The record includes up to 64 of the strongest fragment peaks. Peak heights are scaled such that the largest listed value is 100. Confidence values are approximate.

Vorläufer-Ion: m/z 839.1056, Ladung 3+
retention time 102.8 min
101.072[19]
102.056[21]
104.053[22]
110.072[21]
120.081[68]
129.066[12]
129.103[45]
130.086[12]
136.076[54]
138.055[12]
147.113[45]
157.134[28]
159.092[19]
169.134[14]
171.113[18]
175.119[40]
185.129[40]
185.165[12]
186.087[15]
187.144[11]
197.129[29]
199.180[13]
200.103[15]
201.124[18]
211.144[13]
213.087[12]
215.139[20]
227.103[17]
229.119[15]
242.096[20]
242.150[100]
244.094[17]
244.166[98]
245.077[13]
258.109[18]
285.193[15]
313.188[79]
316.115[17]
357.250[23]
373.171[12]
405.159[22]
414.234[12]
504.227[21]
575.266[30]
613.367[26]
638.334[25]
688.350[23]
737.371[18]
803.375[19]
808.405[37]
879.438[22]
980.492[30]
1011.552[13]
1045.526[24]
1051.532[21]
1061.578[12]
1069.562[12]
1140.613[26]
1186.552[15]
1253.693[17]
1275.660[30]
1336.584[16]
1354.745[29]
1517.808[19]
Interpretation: GAIALTGVDEAYTLEEFQHLLPK (99%)
Elemental formula: C115H179N27O36; Calculated mass: 2514.3006 Da; Error: -2.2 ppm; Cleavages seen: 11 of 22; Protein match: Xaa-Pro aminopeptidase 3 (XPNPEP3, Q9NQH7); Position in protein: 172-194; Measured neutral mass: 2514.295 Da
Marked peaks: 242.15 -> b3 | 244.17 -> y2 | 313.19 -> b4 | 120.08 -> imm(F) | 136.08 -> imm(Y) | 147.11 -> y1 | 129.10 -> y1-H2O | 185.13 -> AI internal | 197.13 -> LT-H2O internal | 1354.75 -> y11 | 157.13 -> AI-CO internal | 1140.61 -> y9 | 1045.53 -> y18²⁺ | 357.25 -> y3 | 110.07 -> imm(H) | 102.06 -> imm(E) | 215.14 -> LT internal | 101.07 -> a2 | 1517.81 -> y12 | 316.12 -> DEA internal | 1253.69 -> y10 | 285.19 -> a4 | 245.08 -> DE internal | 211.14 -> LP internal | 130.09 -> y1-NH3 | 129.07 -> b2 | 373.17 -> TGVD internal | 187.14 -> LT-CO internal

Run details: Taxon: Homo sapiens. The sample: material: bladder tissue; method: LC-MS/MS, Q Exactive HF. Fragmented by HCD.